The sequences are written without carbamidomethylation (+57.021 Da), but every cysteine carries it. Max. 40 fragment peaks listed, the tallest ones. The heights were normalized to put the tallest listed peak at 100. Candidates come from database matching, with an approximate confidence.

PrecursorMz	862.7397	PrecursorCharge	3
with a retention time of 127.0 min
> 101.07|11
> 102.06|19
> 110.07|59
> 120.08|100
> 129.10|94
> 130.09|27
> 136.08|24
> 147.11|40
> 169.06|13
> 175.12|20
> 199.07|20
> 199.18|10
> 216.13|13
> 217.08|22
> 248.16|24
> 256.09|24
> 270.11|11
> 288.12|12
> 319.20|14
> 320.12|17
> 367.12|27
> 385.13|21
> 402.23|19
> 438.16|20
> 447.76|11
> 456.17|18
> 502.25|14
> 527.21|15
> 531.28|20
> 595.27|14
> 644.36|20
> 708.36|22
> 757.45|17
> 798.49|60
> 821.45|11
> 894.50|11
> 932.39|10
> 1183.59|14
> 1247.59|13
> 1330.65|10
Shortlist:
1. EGSEAASKGDFLFSSDHLIEM(+15.99)ATK (90%)
Chemical formula: C111H172N28O41S
Monoisotopic mass: 2585.1955 Da
Error: +0.7 ppm
Intensity explained: 78%
Backbone bonds with an ion: 8 of 23
From protein: Unconventional myosin-Ib (MYO1B, O43795)
Species: Homo sapiens
Observed mass: 2585.197 Da
Residues whose order the peaks leave open: E1-D10, F11-F13, S14-H17, E20-M21
Fragment annotation: 147.11 = y1, 248.16 = y2, 319.20 = y3, 595.27 = y5, 708.36 = y6, 821.45 = y7, 1247.59 = y11, 932.39 = b10, 129.10 = y1-H2O, 130.09 = y1-NH3, 402.23 = y4-CH4SO, 531.28 = y5-CH4SO, 644.36 = y6-CH4SO, 757.45 = y7-CH4SO, 894.50 = y8-CH4SO, 1183.59 = y11-CH4SO, 169.06 = b2-H2O, 256.09 = b3-H2O, 385.13 = b4-H2O, 456.17 = b5-H2O, 527.21 = b6-H2O, 102.06 = a1, 199.07 = internal-SE-H2O, 216.13 = internal-SK, 217.08 = internal-SE, 270.11 = internal-SEA-H2O, 288.12 = internal-SEA, 320.12 = internal-GDF, 110.07 = imm(H), 120.08 = imm(F)

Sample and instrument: Taxon: Homo sapiens. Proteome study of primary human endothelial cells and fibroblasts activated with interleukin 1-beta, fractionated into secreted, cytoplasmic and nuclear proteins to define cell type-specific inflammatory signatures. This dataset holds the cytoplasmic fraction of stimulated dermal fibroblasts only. Experimental condition: material: primary fibroblasts; treatment: interleukin 1-beta; extract: cytoplasmic fraction; method: Q Exactive, data-dependent, label-free. Enzyme used for proteolysis: trypsin. Fragmentation | HCD.